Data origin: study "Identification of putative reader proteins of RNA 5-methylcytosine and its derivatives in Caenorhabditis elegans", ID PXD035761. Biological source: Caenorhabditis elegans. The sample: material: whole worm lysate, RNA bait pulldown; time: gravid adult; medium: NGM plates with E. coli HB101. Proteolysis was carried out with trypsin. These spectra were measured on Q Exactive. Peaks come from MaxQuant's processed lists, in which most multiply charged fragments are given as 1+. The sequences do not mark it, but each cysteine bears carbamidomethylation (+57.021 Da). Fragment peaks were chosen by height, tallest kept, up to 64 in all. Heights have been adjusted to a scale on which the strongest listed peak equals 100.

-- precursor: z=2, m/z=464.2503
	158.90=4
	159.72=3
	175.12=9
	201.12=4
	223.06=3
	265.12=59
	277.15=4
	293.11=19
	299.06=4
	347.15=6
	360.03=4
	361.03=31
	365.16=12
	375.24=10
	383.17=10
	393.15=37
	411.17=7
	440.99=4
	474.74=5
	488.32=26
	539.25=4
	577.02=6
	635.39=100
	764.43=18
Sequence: YEFLLSR
Confidence: 99%
Next best: none close
Theoretical neutral mass: 926.4862 Da; Mass error: -0.1 ppm; Backbone bonds with an ion: 5 of 6; Taxon: Caenorhabditis elegans; Neutral mass: 926.486 Da; Order taken from the database: L5-S6
Assignments: y(1) +R = 175.12, y(3) +LS = 375.24, y(4) +L = 488.32, y(5) +F = 635.39, y(6) +E = 764.43, b(2) +YE = 293.11, a(2) = 265.12, internal LS = 201.12